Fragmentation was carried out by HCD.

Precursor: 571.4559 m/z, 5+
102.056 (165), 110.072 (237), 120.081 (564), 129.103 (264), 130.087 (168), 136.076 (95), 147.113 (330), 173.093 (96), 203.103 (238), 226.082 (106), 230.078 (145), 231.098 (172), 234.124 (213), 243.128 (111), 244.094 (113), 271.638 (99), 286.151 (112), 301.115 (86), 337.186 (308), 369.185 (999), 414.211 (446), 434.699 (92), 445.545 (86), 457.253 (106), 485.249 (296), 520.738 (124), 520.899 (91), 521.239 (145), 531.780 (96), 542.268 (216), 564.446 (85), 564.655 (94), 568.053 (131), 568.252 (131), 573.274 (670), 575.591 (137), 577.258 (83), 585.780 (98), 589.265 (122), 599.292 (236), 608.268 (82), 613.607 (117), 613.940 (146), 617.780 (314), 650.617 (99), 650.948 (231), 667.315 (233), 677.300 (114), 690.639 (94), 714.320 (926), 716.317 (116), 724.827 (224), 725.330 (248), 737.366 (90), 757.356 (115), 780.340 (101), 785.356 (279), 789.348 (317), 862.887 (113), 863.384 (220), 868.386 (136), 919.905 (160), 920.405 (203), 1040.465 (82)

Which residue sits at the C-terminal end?
It is lysine (K).

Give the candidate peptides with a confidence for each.
REQAGGDATENFEDVGHSTDAREM[+15.9949]SK 0.99

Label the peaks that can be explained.
102.056  imm(E)
110.072  imm(H)
120.081  imm(F)
129.103  y1-H2O+
130.087  y1-NH3+
147.113  y1+
173.093  int AT
203.103  int TE-CO
226.082  int EN-H2O
230.078  int GGD
231.098  int TE
234.124  b4-H2O++
243.128  b4++
244.094  int EN
271.638  b5++
286.151  b2+
301.115  int AGGD
337.186  y6-CH4SO++
369.185  y6++
414.211  b3+
434.699  b9-H2O++
457.253  a4+
485.249  b4+
520.738  y9++
521.239  y9++ M+1
542.268  b5+
568.053  p-NH3^5
568.252  p-NH3^5 M+1
575.591  y15+++
585.780  y11-CH4SO++
589.265  y10++
599.292  b6+
613.607  y16+++
613.940  y16+++ M+1
617.780  y11++
667.315  y12++
714.320  b7+
716.317  y13-NH3++
724.827  y13++
725.330  y13++ M+1
737.366  y6+
757.356  a8+
780.340  y14-H2O++
785.356  b8+
789.348  y14++
862.887  y15++
863.384  y15++ M+1
868.386  b9-H2O+
919.905  y16++
920.405  y16++ M+1
1040.465  y9+